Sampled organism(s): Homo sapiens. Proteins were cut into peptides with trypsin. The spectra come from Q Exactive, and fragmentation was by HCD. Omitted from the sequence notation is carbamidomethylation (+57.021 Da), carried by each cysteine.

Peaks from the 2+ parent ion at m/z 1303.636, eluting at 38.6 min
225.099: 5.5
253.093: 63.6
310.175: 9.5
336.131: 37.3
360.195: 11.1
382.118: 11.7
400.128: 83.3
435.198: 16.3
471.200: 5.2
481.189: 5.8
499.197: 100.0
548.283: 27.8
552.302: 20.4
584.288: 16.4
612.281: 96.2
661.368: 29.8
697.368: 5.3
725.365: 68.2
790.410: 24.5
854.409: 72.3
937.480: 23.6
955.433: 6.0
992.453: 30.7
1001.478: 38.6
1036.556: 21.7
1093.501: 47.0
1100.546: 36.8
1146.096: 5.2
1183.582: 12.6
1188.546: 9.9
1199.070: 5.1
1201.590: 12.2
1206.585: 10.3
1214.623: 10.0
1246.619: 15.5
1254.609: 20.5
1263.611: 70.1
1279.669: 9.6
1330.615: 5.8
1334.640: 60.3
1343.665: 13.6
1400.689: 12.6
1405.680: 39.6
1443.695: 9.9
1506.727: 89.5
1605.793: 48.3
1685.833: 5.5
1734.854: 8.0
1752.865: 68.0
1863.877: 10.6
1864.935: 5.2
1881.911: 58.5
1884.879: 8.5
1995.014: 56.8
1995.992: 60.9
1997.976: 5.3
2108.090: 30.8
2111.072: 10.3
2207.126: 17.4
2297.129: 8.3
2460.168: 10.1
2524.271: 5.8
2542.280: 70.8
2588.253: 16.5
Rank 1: DHM(ox)VLLEFVTAAGITHGMDELYK
Chance of being right: 0.99
Molecular formula: C116H180N28O36S2
Theoretical neutral mass: 2605.2556 Da
Explained intensity: 81%
Bonds covered: 17 of 22
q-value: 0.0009
Source protein: Green fluorescent protein (GFP, P42212)
Residues the ladder does not order: D1-H2, H16-D19, E20-L21
Peak identities: a2 at 225.099, b2 at 253.093, y2 at 310.175, b3-CH4SO at 336.131, int(M(ox)VL) at 360.195, b3-H2O at 382.118, b3 at 400.128, b4-CH4SO at 435.198, a4 at 471.200, b4-H2O at 481.189, b4 at 499.197, b5-CH4SO at 548.283, y4 at 552.302, a5 at 584.288, b5 at 612.281, b6-CH4SO at 661.368, a6 at 697.368, b6 at 725.365, b7-CH4SO at 790.410, b7 at 854.409, b8-CH4SO at 937.480, y8 at 992.453, b8 at 1001.478, y9 at 1093.501, b9 at 1100.546, b10-H2O at 1183.582, b10 at 1201.590, y10 at 1206.585, b11-H2O at 1254.609, y11 at 1263.611, b12-CH4SO at 1279.669, y12 at 1334.640, b12 at 1343.665, b13 at 1400.689, y13 at 1405.680, y14 at 1506.727, y15 at 1605.793, y16-H2O at 1734.854, y16 at 1752.865, y17-H2O at 1863.877, y17 at 1881.911, y19 at 2108.090, y20 at 2207.126, b22 at 2460.168